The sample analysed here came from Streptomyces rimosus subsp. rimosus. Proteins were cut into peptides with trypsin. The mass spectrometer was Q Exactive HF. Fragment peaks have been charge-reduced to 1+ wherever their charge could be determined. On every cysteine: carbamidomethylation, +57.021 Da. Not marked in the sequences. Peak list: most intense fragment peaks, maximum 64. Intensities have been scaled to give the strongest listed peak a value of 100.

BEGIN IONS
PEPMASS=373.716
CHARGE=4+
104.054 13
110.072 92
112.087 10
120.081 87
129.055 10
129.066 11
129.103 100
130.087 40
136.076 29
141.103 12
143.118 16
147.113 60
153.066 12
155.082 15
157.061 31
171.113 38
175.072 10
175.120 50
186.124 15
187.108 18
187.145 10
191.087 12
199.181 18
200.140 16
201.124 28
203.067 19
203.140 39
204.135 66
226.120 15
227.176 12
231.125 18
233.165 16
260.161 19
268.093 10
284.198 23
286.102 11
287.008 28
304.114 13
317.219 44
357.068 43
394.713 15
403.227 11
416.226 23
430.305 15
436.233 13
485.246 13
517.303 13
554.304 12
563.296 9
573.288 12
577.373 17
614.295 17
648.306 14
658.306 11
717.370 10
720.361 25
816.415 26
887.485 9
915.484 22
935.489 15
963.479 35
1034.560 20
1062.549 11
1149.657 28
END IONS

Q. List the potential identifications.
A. VDKHANLHFIIGK
P(correct): 0.99

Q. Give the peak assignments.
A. 110.072 Imm-H, 120.081 Imm-F, 129.103 y1-18, 130.087 y1-17, 147.113 y1, 186.124 y2-18, 187.108 a2, 204.135 y2, 284.198 internal IIG, 317.219 y3, 430.305 y4, 436.233 internal HANL, 577.373 y5, 648.306 b6-17, 887.485 a8, 915.484 b8, 1034.560 a9, 1062.549 b9, 1149.657 y10

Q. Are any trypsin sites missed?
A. 1 left uncut: after K3.

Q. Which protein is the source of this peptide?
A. Large ribosomal subunit protein uL1 (rplA, A0ABY3Z420), residues 164 to 176.